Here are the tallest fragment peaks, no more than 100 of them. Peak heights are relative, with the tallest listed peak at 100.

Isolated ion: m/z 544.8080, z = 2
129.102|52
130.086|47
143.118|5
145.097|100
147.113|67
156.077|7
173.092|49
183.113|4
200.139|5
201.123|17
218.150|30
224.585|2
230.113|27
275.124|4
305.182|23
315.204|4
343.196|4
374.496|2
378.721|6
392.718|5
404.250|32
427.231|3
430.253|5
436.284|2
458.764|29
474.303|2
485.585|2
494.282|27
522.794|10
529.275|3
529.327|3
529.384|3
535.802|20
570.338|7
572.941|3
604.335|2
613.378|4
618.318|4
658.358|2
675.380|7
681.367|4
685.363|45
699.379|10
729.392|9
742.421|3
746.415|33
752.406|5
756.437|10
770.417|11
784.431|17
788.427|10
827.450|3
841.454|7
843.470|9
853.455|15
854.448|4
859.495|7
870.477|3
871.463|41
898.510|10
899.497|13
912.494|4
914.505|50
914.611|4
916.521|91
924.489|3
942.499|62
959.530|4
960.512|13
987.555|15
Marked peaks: 147.113 y1 | 218.150 y2 | 305.182 y3 | 404.250 y4 | 675.380 y6 | 746.415 y7 | 859.495 y8 | 430.253 y8²⁺ | 916.521 y9 | 458.764 y9²⁺ | 987.555 y10 | 494.282 y10²⁺ | 173.092 b2 | 230.113 b3 | 343.196 b4 | 570.338 b6 | 685.363 b7 | 784.431 b8 | 392.718 b8²⁺ | 871.463 b9 | 942.499 b10 | 129.102 y1-H2O | 130.086 y1-NH3 | 200.139 y2-H2O | 201.123 y2-NH3 | 658.358 y6-NH3 | 729.392 y7-NH3 | 898.510 y9-H2O | 899.497 y9-NH3 | 853.455 b9-H2O | 427.231 b9-H2O²⁺ | 924.489 b10-H2O | 145.097 a2 | 315.204 a4 | 756.437 a8 | 843.470 a9 | 914.505 a10 | 535.802 p-H2O²⁺
Sequence: TAGLARDVSAK
Match confidence: 0.99
Mods: none
Chemical formula: C45H81N15O16
Calculated monoisotopic mass: 1087.5986 Da
Bond coverage: 10 of 10
Source protein: Conserved oligomeric Golgi complex subunit 4 (LOC113501375, A0A7E5WCD6)
Location: 77-87
Species: Trichoplusia ni
Measured neutral mass: 1087.601 Da
Order not shown by the fragments: none

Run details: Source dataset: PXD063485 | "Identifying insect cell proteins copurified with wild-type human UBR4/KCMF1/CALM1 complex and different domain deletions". The sample under study is from Trichoplusia ni. The sample: strain: High Five cells; material: purified recombinant human UBR4/KCMF1/CALM1 complex with copurified insect proteins; extract: HisTrap affinity and size-exclusion purification. Enzyme: trypsin. The mass spectrometer used was Orbitrap Exploris 480, with HCD as the fragmentation method.